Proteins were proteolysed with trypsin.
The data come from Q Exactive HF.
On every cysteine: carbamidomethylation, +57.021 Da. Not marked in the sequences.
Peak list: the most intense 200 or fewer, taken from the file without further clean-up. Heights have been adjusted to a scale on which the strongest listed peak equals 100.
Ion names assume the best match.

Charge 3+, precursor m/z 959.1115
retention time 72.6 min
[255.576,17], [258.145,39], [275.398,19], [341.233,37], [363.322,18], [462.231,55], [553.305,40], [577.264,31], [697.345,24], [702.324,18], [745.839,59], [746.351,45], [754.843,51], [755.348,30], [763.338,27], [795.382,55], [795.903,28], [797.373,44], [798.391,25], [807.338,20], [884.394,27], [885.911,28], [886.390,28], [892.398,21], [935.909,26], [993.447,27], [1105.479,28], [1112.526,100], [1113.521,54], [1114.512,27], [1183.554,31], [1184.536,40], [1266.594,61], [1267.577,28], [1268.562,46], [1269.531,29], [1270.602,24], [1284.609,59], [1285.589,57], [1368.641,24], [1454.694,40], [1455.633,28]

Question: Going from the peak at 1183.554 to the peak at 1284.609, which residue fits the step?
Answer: Delta = 101.055; match: threonine (T) (residue mass 101.048).

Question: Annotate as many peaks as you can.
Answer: y(2)-H2O 258.15 | b(3) 341.23 | y(3) 462.23 | b(5) 553.31 | y(4) 577.26 | b(13)-H2O²⁺ 702.32 | b(14)-H2O²⁺ 745.84 | b(14)-NH3²⁺ 746.35 | b(14)²⁺ 754.84 | b(14)²⁺ isotope 755.35 | y(5) 763.34 | b(15)-H2O²⁺ 795.38 | b(7) 797.37 | b(8) 884.39 | b(16)²⁺ 885.91 | y(8) 1105.48 | b(10) 1112.53 | b(10) isotope 1113.52 | b(11) 1183.55 | b(12)-H2O 1266.59 | b(12)-NH3 1267.58 | y(9) 1268.56 | b(12) 1284.61

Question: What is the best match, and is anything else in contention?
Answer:
  ALRPDEDSLDATHSVYVDQWDWEK 99%

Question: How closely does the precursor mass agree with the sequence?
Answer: m/z calculated: 959.1105. Resulting error: +1.0 ppm.

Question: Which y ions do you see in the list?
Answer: y3, y4, y5, y8 and y9.

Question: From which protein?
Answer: Aspartate--ammonia ligase (asnA, Q04IJ8, Streptococcus pneumoniae), residues 98 to 121.